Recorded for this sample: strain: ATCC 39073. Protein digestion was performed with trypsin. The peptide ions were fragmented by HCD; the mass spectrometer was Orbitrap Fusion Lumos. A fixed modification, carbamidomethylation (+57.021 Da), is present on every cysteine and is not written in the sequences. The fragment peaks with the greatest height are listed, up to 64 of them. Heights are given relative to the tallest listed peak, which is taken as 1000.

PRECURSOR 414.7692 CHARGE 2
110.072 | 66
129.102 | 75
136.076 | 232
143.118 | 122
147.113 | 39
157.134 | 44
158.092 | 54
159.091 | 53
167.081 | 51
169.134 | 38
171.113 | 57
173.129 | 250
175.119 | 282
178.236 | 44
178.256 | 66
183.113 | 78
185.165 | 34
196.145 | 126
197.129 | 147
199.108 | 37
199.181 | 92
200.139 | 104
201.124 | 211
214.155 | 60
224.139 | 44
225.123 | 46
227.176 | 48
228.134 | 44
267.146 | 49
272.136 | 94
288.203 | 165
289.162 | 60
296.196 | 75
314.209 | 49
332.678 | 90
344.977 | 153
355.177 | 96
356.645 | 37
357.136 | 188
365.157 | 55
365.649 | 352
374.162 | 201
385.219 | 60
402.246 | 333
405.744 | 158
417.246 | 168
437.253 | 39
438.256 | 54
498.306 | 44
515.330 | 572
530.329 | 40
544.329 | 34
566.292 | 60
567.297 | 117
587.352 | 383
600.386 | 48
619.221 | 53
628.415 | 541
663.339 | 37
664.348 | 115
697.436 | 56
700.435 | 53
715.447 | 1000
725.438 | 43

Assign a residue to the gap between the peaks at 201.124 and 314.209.
Peak-to-peak difference 113.085; matches leucine or isoleucine (L/I), residue mass 113.084.

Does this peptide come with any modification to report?
No, nothing to report.

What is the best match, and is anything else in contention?
ISIILNR
Probability: 95%

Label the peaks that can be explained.
y6 at 715.447; y4 at 515.330; y5 at 628.415; y3 at 402.246; y1 at 175.119; a2 at 173.129; b2 at 201.124; internal LN-CO at 200.139; y2-NH3 at 272.136; internal II-CO at 199.181; b2-H2O at 183.113; b3-H2O at 296.196; y2 at 289.162; y3-NH3 at 385.219; y6-H2O at 697.436; y1-NH3 at 158.092; b3 at 314.209; internal II at 227.176; internal LN at 228.134; y4-NH3 at 498.306

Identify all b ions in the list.
b2 and b3.

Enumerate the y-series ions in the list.
y1, y2, y3, y4, y5 and y6.

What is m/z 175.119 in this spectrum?
m/z 175.119: y1, the last residue (R), charge 1+.